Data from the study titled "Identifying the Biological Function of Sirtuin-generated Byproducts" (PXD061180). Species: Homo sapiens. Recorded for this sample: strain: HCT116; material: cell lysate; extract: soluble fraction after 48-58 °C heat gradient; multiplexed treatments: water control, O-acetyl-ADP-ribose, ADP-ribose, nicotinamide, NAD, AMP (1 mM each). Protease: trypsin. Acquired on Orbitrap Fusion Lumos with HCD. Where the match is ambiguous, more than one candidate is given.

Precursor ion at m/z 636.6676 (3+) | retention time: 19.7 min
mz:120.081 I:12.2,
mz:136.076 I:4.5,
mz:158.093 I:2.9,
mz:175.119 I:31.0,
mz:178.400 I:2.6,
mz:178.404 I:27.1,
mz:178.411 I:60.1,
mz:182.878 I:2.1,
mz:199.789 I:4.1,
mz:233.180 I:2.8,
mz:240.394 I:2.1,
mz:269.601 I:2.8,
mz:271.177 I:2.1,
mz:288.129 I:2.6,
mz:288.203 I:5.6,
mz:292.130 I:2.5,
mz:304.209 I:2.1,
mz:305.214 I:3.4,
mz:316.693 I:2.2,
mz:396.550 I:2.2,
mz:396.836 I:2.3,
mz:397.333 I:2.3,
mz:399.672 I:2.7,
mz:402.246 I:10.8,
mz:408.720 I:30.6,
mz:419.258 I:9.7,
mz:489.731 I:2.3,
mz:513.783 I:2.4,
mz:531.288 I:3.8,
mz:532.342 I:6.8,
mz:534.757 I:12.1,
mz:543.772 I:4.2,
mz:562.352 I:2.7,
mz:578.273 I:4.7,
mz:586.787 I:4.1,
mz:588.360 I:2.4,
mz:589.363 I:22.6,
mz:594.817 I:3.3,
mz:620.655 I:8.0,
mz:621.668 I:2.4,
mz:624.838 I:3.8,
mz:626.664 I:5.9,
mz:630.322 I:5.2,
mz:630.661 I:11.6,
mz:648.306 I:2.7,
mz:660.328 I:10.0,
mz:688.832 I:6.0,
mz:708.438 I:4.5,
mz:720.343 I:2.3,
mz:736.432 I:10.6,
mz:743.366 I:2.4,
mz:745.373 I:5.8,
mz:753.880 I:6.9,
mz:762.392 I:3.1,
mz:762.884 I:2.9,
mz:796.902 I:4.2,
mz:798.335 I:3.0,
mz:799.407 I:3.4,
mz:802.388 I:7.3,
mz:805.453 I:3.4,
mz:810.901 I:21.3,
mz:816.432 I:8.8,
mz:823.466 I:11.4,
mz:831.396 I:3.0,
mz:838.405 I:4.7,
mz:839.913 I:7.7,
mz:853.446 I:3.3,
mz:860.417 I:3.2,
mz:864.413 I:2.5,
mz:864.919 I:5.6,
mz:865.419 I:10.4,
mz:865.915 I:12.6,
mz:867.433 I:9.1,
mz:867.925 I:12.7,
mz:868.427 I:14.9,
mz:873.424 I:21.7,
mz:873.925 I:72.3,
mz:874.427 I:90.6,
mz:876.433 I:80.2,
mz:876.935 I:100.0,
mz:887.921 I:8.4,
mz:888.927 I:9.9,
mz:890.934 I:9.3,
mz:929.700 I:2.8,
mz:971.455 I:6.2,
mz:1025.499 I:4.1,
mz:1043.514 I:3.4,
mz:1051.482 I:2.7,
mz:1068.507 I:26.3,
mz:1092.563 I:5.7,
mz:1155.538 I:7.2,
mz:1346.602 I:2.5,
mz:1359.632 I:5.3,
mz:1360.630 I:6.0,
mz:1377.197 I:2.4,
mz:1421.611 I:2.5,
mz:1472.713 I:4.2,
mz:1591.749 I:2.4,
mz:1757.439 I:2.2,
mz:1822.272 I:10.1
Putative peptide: (tmtpro)-NLGFSPGDREENIR
Estimated probability: 99%
PTMs: a TMTpro tag on the N-terminus; Molecular formula: C75[13C]7H131N23[15N]2O27; Error: -0.6 ppm; Explained intensity: 33%; From protein: Bifunctional 3'-phosphoadenosine 5'-phosphosulfate synthase 2 (PAPSS2, O95340); Residues: 88-101; Organism: Homo sapiens
Explained peaks:
120.081 imm F
158.093 y1-NH3
175.119 y1
271.177 y2-NH3
288.203 y2
292.130 int. GFS
305.214 tag ion
402.246 y3
408.720 y6^2+
419.258 b1
531.288 y4
532.342 b2
534.757 y9-NH3^2+
578.273 y10-NH3^2+
586.787 y10^2+
589.363 b3
624.838 b9^2+
630.661 parent-H2O^3+
660.328 y5
688.832 y12^2+
708.438 a4
736.432 b4
745.373 y13^2+
753.880 b11^2+
799.407 y6-NH3
802.388 b12-NH3^2+
805.453 b5-H2O
810.901 b12^2+
816.432 y6
823.466 b5
971.455 y8-NH3
1068.507 y9-NH3
1092.563 b8
1155.538 y10-NH3
1359.632 y12-NH3
1360.630 y12-NH3 13C
1472.713 y13-NH3